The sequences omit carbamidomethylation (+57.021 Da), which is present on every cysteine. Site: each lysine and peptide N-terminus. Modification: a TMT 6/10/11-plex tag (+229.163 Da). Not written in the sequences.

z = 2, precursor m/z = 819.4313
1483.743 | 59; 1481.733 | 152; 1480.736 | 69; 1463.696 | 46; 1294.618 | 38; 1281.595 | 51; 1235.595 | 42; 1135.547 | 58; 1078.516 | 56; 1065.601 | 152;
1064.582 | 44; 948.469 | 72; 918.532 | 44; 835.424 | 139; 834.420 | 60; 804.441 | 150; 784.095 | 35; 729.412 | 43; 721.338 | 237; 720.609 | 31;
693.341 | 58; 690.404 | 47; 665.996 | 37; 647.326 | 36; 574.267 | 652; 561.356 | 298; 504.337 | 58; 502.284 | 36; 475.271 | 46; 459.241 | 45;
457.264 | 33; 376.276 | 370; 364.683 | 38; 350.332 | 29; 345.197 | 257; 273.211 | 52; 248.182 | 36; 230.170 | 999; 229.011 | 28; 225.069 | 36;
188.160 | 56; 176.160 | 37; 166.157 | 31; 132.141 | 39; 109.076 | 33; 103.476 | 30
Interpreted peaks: y1 +K at 376.276, y2 +Q at 504.337, y3 +G at 561.356, y4 +E at 690.404, y5 +N at 804.441, y7 +FI at 1064.582, y9^2 +ND at 647.326, b1 +D at 345.197, b2 +N at 459.241, b3 +D at 574.267, b4 +F at 721.338, b5 +I at 834.420, b6 +N at 948.469, a4 at 693.341, intact tag at 230.170
Best candidate: DNDFINEGQK (confidence 50%); else DNDFLNEGQK (confidence 50%)
Leucine and isoleucine cannot be told apart here.

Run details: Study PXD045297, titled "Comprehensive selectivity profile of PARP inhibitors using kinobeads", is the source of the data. Sample from Homo sapiens. The sample: material: lysate mix of HEK293, K-562, HepG2 cells and placenta; method: kinobeads pull-down, TMT labelled. The protease here was trypsin.